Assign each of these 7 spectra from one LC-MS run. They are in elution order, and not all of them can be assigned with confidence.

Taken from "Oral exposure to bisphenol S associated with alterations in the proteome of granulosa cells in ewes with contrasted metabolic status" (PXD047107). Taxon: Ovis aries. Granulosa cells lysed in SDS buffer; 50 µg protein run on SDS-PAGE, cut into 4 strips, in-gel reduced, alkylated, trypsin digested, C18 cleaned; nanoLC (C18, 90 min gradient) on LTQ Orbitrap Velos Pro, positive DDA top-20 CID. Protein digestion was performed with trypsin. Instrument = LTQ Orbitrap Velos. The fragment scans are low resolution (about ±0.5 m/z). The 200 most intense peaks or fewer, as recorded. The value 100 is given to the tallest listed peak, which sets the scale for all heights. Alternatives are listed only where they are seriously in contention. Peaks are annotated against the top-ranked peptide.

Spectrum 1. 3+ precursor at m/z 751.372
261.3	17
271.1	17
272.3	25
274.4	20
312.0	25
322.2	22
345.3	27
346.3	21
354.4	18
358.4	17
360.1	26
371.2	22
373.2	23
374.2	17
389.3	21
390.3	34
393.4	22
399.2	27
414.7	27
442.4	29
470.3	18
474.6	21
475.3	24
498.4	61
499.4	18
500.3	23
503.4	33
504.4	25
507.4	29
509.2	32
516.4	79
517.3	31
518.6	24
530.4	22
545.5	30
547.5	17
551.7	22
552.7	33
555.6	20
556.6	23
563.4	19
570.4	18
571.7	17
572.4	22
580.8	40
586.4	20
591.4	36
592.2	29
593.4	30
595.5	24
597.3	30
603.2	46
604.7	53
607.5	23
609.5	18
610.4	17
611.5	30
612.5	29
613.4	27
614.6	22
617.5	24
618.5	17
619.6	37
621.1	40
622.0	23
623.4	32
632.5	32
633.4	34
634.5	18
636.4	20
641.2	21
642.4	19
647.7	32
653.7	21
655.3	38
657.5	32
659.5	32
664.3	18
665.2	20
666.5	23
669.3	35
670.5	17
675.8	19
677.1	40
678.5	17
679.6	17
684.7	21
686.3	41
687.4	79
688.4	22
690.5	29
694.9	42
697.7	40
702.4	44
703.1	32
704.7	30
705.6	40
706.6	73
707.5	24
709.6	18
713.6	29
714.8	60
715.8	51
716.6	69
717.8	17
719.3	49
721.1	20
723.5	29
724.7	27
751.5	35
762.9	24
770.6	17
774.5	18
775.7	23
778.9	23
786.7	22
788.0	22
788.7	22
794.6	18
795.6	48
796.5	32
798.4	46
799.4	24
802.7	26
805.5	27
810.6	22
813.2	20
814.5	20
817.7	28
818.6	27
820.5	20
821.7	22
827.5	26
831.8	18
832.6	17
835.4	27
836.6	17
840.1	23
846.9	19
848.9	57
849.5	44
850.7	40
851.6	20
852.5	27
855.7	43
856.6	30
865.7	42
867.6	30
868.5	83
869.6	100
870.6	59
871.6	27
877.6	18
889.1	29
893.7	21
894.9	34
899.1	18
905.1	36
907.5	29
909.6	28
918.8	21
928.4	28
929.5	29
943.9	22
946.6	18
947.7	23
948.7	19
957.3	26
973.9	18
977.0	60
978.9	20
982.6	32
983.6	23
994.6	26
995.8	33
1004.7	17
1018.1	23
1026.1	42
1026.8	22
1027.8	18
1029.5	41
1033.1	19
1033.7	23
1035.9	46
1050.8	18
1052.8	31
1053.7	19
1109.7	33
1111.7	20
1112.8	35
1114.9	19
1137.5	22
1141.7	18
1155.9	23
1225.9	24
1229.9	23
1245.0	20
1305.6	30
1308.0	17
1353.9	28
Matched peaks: no assignments
Rank 1: unassigned

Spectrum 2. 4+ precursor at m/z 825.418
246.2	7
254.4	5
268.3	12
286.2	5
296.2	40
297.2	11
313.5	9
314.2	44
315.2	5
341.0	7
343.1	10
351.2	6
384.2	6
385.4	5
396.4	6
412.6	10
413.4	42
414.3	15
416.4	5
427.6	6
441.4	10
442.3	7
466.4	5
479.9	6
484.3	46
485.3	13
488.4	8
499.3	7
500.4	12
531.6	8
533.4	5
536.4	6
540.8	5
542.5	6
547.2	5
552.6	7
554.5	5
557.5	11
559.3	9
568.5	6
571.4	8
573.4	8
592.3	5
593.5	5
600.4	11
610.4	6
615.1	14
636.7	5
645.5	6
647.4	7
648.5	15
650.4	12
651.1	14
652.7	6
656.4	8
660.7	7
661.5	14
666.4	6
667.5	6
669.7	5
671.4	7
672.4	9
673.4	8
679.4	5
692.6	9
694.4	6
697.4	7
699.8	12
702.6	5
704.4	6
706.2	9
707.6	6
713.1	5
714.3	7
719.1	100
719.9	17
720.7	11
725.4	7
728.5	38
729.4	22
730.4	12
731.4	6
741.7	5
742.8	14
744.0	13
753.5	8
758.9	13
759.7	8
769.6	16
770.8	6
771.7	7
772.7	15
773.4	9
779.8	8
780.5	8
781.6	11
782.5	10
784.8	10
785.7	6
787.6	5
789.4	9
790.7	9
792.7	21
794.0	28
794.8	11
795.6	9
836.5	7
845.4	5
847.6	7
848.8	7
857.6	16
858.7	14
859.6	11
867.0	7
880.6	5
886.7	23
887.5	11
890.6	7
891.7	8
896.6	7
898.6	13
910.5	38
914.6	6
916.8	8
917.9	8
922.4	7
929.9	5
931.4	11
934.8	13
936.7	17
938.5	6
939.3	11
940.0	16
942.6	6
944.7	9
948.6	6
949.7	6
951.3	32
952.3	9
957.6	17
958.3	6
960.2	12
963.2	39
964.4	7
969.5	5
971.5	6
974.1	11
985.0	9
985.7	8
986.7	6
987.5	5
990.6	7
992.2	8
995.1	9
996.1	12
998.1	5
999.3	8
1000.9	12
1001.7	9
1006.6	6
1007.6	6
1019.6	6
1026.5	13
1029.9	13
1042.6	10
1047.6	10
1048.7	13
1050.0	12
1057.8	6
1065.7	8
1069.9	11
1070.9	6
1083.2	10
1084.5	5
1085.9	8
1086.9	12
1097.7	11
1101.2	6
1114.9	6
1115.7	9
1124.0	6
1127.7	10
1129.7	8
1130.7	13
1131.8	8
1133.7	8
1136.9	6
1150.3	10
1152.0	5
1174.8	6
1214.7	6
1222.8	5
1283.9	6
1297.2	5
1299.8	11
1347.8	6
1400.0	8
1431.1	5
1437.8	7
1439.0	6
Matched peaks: no assignments
Rank 1: not identified

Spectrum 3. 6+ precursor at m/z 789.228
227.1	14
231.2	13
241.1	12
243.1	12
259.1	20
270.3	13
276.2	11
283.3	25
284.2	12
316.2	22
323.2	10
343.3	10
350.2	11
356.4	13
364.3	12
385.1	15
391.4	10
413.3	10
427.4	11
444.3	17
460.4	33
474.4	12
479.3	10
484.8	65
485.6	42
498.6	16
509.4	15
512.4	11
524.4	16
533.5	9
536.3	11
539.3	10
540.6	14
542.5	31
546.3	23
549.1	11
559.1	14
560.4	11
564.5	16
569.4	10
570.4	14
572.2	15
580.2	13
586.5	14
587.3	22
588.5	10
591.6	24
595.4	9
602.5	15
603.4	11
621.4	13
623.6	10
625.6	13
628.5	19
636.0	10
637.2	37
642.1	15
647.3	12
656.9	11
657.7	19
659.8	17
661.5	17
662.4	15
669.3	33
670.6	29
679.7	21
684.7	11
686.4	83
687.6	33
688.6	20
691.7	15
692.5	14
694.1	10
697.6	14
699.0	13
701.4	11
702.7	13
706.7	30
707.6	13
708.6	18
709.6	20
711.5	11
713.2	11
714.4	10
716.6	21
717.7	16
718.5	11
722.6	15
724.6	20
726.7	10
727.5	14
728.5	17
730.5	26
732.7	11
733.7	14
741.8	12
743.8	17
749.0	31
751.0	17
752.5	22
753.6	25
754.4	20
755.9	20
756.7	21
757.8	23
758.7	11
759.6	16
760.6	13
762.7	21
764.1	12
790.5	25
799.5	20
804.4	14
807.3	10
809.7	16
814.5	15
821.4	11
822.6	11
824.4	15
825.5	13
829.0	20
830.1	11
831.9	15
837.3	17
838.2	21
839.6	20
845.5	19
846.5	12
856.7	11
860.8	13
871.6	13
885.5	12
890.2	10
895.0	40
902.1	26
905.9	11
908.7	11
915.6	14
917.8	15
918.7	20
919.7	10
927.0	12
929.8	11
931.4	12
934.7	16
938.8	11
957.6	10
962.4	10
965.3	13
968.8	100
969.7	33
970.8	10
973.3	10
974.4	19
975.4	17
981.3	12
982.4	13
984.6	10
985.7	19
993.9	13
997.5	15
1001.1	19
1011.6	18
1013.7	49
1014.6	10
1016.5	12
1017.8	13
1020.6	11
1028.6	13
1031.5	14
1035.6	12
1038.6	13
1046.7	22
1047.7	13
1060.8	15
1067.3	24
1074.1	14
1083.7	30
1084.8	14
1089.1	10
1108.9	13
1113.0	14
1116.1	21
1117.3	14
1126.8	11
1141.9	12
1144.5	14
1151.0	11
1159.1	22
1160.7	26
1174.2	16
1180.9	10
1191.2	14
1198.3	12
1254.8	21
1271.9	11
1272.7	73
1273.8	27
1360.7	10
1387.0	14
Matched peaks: no assignments
Rank 1: no reliable match

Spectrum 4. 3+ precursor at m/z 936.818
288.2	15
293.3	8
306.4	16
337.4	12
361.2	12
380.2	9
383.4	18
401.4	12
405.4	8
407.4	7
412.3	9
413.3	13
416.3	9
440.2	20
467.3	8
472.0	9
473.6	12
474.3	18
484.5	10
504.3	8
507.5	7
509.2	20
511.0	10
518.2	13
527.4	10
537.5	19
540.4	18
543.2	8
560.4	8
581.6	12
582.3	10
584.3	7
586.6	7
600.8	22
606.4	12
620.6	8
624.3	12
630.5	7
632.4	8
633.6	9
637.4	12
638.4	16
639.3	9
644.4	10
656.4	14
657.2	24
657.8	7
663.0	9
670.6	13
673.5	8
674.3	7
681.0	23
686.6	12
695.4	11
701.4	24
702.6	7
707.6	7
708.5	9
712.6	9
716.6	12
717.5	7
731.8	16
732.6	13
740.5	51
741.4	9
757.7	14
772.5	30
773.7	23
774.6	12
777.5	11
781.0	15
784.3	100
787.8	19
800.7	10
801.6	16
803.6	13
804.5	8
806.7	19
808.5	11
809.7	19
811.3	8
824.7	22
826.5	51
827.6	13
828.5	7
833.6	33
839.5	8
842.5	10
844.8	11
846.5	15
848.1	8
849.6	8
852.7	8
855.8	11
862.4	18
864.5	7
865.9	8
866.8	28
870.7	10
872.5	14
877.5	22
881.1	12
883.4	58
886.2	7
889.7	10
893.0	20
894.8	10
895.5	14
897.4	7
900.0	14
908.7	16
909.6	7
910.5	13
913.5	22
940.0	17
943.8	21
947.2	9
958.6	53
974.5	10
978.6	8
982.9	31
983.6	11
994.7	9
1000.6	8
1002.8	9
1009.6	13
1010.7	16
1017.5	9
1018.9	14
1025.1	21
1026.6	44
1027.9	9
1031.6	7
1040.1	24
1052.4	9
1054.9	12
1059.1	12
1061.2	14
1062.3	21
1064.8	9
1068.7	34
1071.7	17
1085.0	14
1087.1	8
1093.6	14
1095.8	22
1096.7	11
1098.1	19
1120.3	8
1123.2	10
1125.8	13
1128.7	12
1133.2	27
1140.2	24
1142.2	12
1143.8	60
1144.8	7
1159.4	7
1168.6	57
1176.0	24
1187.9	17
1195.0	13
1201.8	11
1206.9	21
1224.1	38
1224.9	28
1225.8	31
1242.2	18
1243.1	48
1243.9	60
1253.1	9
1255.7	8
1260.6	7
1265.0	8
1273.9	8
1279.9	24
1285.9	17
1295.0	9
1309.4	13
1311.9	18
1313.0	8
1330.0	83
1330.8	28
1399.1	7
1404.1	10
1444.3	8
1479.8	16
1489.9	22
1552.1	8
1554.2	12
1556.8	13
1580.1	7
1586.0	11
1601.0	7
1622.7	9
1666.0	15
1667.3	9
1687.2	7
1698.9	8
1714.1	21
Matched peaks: {"784.3": "y15++", "1330.0": "b14", "1143.8": "b12", "958.6": "y9", "740.5": "y14++", "1026.6": "b11-H2O", "833.6": "y16++", "772.5": "y7", "1330.8": "b14 M+1", "701.4": "y6", "1714.1": "b18", "474.3": "b5", "1479.8": "y14", "1666.0": "y16", "757.7": "b16++", "1054.9": "b22++", "1144.8": "b12 M+1", "1601.0": "b17", "702.6": "y6 M+1"}
Rank 1: TATSLAEGLSLVVSPSSIHSVAPENEGR [90%]

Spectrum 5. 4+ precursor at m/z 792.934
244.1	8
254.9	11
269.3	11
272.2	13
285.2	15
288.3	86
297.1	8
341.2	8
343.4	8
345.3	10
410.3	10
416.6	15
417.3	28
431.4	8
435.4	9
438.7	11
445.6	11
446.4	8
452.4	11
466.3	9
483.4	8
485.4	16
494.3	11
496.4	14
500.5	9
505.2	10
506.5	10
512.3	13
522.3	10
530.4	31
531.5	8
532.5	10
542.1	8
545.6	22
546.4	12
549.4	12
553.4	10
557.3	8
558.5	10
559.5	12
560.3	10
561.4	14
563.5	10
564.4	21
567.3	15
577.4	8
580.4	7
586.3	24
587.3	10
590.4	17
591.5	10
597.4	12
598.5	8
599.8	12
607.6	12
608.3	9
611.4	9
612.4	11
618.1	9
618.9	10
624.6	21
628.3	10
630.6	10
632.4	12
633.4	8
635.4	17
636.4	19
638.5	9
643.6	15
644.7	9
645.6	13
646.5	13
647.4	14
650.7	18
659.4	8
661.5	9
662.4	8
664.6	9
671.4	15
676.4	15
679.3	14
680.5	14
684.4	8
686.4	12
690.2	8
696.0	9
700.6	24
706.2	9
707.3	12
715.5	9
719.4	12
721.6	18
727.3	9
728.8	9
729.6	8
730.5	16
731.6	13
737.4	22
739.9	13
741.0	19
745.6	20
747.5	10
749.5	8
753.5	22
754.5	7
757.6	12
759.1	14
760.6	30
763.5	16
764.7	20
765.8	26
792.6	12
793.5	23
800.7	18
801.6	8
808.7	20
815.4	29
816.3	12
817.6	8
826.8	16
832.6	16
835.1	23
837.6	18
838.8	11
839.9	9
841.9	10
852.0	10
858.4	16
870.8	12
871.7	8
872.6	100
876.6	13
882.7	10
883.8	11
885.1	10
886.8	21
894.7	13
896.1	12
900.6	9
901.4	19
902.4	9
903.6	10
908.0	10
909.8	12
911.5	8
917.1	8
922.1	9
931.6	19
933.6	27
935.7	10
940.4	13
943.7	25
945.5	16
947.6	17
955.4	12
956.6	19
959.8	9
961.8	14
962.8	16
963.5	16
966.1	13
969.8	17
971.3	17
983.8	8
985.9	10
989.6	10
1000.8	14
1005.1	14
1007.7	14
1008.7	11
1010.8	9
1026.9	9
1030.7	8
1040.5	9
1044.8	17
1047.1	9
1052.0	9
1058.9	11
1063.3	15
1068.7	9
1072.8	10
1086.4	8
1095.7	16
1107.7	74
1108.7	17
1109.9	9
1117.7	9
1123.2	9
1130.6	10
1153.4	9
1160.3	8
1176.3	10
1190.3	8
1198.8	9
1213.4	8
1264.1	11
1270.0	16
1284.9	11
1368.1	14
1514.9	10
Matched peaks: {"872.6": "y8", "288.3": "y2", "530.4": "y4", "417.3": "y3", "943.7": "y9", "835.1": "b17++", "956.6": "b10", "971.3": "b20++", "1063.3": "b22++", "870.8": "b18++", "638.5": "b7-NH3", "531.5": "y4 M+1", "557.3": "b17+++"}
Rank 1: KAAIISAEGDSKAAELIANSLATAGDGLIELR [90%]
From protein: Prohibitin 1 (PHB1, A0AC11DDW0); Location: 208-239

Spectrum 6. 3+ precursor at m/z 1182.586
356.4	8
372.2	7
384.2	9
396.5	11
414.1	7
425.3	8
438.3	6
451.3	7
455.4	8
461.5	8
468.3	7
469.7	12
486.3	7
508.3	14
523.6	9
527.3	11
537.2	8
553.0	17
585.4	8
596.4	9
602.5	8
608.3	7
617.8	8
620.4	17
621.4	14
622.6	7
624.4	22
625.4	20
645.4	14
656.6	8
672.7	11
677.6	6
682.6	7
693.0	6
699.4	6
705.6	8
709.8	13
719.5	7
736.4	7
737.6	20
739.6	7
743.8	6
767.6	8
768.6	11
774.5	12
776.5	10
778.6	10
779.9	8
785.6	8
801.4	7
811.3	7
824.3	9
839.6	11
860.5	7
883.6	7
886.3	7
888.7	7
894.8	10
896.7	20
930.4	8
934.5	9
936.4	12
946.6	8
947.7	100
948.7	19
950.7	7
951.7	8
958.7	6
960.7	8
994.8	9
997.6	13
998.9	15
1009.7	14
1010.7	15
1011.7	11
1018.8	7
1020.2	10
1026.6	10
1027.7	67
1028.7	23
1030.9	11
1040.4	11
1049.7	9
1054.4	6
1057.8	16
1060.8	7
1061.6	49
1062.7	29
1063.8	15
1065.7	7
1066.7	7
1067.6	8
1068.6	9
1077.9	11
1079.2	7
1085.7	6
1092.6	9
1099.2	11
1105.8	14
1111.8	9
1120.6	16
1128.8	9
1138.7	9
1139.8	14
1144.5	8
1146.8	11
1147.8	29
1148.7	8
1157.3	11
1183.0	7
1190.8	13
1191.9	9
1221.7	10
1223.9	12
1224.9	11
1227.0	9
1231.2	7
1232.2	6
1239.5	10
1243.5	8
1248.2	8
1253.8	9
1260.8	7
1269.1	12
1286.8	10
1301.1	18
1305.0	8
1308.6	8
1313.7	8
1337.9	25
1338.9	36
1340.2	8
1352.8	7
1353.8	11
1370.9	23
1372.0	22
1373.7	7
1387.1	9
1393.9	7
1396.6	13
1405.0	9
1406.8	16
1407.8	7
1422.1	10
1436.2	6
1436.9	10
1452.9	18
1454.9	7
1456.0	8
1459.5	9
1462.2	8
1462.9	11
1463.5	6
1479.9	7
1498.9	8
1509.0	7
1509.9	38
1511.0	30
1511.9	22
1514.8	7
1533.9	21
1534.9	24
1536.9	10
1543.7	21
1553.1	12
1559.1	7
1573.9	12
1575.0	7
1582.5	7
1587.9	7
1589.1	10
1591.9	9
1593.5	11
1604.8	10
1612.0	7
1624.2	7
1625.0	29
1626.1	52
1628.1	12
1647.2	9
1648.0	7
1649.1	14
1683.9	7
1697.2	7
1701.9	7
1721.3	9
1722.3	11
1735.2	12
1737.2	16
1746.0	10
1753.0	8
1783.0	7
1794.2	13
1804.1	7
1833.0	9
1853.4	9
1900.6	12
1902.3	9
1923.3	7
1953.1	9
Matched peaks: {"947.7": "y9", "1027.7": "b8", "1061.6": "y10", "1509.9": "y14", "1511.0": "y14 M+1", "1062.7": "y10 M+1", "1625.0": "y15", "1337.9": "y12", "1028.7": "b8 M+1", "1370.9": "b11", "1372.0": "b11 M+1", "624.4": "y6", "1533.9": "b12", "1543.7": "b25++", "737.6": "y7", "948.7": "y9 M+1", "1452.9": "y13", "1009.7": "b8-H2O or y26+++", "1190.8": "y11", "1223.9": "b10", "1628.1": "y28++", "1224.9": "b10 M+1", "1353.8": "b11-NH3", "1191.9": "y11 M+1", "824.3": "b13++", "1753.0": "y16", "356.4": "y4-H2O", "461.5": "y5", "767.6": "b12++", "1243.5": "b20++", "950.7": "y17++"}
Rank 1: YKLDKESYPVFYLFQDGDFENPILYSGAVK [99%]

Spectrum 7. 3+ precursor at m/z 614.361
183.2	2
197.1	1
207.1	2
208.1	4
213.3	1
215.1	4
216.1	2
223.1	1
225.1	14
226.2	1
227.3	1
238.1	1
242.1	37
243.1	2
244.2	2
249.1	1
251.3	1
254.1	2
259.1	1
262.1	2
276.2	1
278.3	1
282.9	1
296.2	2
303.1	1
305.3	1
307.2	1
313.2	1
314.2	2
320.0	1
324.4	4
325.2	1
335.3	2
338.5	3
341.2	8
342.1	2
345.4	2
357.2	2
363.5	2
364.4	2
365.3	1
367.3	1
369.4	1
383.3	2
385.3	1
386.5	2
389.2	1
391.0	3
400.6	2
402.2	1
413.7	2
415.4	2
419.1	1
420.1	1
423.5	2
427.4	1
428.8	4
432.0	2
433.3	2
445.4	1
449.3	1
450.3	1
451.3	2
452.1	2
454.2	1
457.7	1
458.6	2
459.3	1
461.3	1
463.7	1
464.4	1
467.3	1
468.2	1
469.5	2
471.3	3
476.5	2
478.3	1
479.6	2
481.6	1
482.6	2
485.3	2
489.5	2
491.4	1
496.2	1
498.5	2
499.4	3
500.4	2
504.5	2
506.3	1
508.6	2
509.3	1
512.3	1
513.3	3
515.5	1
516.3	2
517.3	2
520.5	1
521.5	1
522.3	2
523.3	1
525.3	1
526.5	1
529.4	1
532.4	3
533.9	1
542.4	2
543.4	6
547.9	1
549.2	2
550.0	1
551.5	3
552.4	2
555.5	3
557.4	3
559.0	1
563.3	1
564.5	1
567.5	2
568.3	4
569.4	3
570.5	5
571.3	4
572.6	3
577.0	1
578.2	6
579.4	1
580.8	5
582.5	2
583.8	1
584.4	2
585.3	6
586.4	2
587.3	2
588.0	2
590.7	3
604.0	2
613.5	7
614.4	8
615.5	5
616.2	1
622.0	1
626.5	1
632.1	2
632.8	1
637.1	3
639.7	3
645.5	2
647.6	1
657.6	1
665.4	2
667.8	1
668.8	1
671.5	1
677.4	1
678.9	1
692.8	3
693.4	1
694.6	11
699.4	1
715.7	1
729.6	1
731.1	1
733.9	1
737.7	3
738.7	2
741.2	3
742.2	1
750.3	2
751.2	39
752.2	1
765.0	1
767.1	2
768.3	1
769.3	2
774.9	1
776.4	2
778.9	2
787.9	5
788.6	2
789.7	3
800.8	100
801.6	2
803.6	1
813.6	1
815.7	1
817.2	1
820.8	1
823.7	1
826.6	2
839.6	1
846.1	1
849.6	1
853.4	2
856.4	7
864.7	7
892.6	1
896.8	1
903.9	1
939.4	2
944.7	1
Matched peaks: {"800.8": "y14++", "751.2": "y13++", "242.1": "b2", "225.1": "b2-NH3", "694.6": "y12++", "341.2": "b3"}
Rank 1: IQVIDISMILAEAIRR [95%]